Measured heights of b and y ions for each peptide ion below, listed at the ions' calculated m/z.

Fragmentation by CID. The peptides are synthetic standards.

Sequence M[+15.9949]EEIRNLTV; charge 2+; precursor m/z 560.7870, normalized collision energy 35
502.247;100% = b8²⁺,902.440;26% = b7,451.724;18% = b7²⁺,219.134;12% = y2,
602.362;10% = y5,406.128;8% = b3,519.212;8% = b4,715.446;8% = y6,
844.489;7% = y7,277.085;5% = b2,675.313;4% = b5,395.182;3% = b6²⁺,
446.261;3% = y4,789.356;3% = b6,1003.488;3% = b8

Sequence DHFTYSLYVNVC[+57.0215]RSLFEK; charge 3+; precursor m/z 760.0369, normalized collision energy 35
1013.509;100% = y16²⁺,939.975;62% = y15²⁺,889.451;20% = y14²⁺,253.093;13% = b2,
807.919;12% = y13²⁺,400.162;10% = b3,751.305;5% = b6,1066.499;5% = b17²⁺,
501.209;3% = b4,626.329;3% = y10²⁺,707.861;3% = y11²⁺,423.224;2% = y3,
928.443;2% = b15²⁺,1001.978;2% = b16²⁺,1027.452;2% = b8,1152.583;2% = y9,
576.795;1% = y9²⁺,871.901;1% = b14²⁺,1038.540;1% = y8

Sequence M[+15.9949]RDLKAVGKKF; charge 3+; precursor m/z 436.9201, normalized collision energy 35
419.171;100% = b3,445.795;66% = y8²⁺,415.731;52% = b7²⁺,649.403;29% = y6,
572.337;24% = b10²⁺,508.289;21% = b9²⁺,325.205;20% = y6²⁺,581.359;18% = y10²⁺,
479.298;10% = y4,660.350;10% = b5,532.255;9% = b4,578.366;9% = y5,
294.181;7% = y2,366.197;7% = b6²⁺,330.679;6% = b5²⁺,166.086;5% = y1,
389.253;5% = y7²⁺,422.276;4% = y3,830.455;2% = b7,289.687;1% = y5²⁺,
304.144;1% = b2,731.387;1% = b6

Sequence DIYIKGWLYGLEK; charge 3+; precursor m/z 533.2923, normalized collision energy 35
685.379;100% = y11²⁺,229.118;11% = b2,603.848;10% = y10²⁺,609.324;6% = y5,
446.261;3% = y4,305.166;2% = y5²⁺,392.182;2% = b3,495.276;2% = b8²⁺,
505.266;2% = b4,547.306;2% = y9²⁺,722.408;1% = y6